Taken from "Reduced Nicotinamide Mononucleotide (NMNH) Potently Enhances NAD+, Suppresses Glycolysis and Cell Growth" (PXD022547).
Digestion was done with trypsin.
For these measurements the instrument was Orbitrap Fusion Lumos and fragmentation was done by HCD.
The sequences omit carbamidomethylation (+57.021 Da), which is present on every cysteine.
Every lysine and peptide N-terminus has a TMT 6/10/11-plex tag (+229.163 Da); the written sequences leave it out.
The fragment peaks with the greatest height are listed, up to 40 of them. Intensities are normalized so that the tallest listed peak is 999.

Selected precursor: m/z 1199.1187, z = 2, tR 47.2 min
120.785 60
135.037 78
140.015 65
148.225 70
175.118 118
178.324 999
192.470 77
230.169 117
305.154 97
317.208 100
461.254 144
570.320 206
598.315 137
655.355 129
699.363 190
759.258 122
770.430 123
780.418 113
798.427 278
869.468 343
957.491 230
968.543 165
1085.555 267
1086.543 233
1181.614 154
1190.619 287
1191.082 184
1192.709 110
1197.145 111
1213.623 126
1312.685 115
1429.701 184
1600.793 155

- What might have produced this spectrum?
  SGSHTVAVMNVGAPAAGMNAAVR (high, 99%)

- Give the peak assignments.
  869.468 -> b_7+ | 1190.619 -> parent-NH3++ | 798.427 -> b_6+ | 1085.555 -> y_12+ | 957.491 -> y_10+ | 570.320 -> a_4+ | 699.363 -> b_5+ | 1429.701 -> y_15+ | 968.543 -> b_8+ | 461.254 -> b_3+ | 598.315 -> b_4+ | 1213.623 -> b_10+ | 175.118 -> y_1+ | 230.169 -> whole tag | 1312.685 -> b_11+ | 780.418 -> b_6-H2O+ | 317.208 -> b_1+